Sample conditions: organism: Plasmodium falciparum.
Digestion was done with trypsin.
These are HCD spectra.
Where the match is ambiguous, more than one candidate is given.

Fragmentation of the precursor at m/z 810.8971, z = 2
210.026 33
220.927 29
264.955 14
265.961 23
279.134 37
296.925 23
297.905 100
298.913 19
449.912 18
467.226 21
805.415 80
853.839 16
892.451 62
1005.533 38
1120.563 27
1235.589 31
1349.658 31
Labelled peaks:
y3 467.226
y6 805.415
y7 892.451
y8 1005.533
y9 1120.563
y10 1235.589
Proposed peptide: ASLNDDLSPLQYER
Estimated confidence: 99%
Could also be: none
Mods: none
Molecular formula: C69H109N19O26
Precursor error: +0.3 ppm
Share of listed intensity explained: 43%
Bonds covered: 6 of 13
Neutral mass: 1619.780 Da
Termini: one end was not made by the enzyme